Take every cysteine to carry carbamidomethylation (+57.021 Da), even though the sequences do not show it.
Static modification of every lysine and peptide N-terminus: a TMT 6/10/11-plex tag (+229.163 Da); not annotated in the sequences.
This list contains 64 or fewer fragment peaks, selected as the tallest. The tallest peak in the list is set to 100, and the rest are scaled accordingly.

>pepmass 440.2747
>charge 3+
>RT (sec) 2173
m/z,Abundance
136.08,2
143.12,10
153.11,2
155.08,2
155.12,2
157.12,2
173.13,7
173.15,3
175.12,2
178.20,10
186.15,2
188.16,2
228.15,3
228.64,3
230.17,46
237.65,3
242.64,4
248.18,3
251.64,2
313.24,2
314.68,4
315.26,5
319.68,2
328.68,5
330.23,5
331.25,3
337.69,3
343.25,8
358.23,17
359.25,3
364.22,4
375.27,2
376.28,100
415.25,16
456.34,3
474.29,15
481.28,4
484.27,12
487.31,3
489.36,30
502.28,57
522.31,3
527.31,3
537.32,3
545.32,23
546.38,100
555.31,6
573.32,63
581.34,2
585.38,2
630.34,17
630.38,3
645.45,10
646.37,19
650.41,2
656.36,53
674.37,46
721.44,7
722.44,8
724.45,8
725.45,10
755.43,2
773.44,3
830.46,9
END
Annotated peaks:
y(1) +K 376.28
y(2) +L 489.36
y(3) +G 546.38
y(4) +V 645.45
b(1) +Q 358.23
b(2) +G 415.25
b(3) +S 502.28
b(4) +A 573.32
b(5) +T 674.37
b(6) +V 773.44
b(7) +G 830.46
y(1)-NH3 359.25
b(3)-H2O 484.27
b(4)-H2O 555.31
b(5)-H2O 656.36
b(6)-H2O 755.43
a(1) 330.23
a(3) 474.29
a(4) 545.32
a(5) 646.37
cleaved tag 230.17
Leading candidate: QGSATVGLK [near certain]
Molecular formula: C52[13C]8H105N13[15N]2O17
Precursor error: +0.1 ppm
Matched intensity: 78%
Organism: Mus musculus
Measured neutral mass: 1317.802 Da

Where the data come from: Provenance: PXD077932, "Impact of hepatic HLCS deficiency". Derived from Mus musculus. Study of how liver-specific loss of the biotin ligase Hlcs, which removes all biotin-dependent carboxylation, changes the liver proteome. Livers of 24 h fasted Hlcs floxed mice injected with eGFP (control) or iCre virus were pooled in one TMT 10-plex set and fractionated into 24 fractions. Sample conditions: run type: fraction series; material: liver; genotype: Hlcs floxed; time: 24 h fasted; tmt mix: eGFP-injected control and iCre-injected Hlcs liver knockout; fraction: 5. Enzymatic digestion was performed using trypsin. Acquisition details: instrument Orbitrap Fusion Lumos, fragmentation HCD.